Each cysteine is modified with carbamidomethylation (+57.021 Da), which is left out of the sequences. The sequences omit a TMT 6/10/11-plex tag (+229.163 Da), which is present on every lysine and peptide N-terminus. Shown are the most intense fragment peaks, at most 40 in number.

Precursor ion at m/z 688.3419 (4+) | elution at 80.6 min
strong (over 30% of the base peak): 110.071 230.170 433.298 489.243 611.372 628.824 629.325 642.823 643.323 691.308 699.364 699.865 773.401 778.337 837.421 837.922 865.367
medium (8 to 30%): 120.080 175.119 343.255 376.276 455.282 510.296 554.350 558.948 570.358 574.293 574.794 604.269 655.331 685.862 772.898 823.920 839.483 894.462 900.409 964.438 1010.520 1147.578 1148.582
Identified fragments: 175.119: y1, 489.243: y4, 604.269: y5, 691.308: y6, 778.337: y7, 865.367: y8, 964.438: y9, 655.331: b3, 1010.520: b6, 1147.578: b7, 574.293: b7^2, 642.823: b8^2, 699.364: b9^2, 772.898: b10^2, 837.421: b11^2, 110.071: immonium H, 120.080: immonium F, 230.170: tag ion, 574.794: b7^2 isotope, 643.323: b8^2 isotope, 699.865: b9^2 isotope, 1148.582: b7 isotope
First choice: FYDQLNHHIFELVSSSDANER
ID confidence: firm, 99%
Runners-up: none in contention
Mods: only the fixed ones
Molecular formula: C119[13C]4H181N32[15N]O39
Matched intensity: 62%
Measured neutral mass: 2749.338 Da

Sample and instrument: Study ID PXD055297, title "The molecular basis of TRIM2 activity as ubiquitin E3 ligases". Organisms in this study: Homo sapiens and Mus musculus. The sample: method: TMT isobaric labelling, high pH reversed-phase fractionation, nanoLC-MS/MS DDA; fraction: fraction 3. The digest was prepared with trypsin. Tandem mass spectra were obtained by HCD.